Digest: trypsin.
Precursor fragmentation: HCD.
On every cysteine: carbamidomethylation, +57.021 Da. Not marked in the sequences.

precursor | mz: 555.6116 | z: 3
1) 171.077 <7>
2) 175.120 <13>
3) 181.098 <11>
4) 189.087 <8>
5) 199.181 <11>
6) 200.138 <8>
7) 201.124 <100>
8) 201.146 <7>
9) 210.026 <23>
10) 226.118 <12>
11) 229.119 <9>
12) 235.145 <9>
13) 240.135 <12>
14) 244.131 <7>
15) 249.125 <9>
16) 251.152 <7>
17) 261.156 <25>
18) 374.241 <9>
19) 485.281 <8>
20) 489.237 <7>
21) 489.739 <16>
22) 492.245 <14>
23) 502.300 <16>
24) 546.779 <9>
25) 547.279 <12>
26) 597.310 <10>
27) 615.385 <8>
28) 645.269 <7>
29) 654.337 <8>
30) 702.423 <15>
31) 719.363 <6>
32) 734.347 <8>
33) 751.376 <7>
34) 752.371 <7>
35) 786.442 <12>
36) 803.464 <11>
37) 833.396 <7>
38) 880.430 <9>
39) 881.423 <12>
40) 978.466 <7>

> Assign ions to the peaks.
- internal-TS-H2O, 171.08
- internal-TS, 189.09
- a2, 201.12
- b2, 229.12
- y2-NH3, 244.13
- y2, 261.16
- y3, 374.24
- y4, 502.30
- y5, 615.39
- y11^2, 654.34
- y6, 702.42
- y7-NH3, 786.44
- y7, 803.46

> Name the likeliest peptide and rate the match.
DIEKDTCTSIQINK (0.99)

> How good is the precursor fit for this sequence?
+2.6 ppm, based on a calculated m/z of 555.6102.

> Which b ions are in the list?
b2.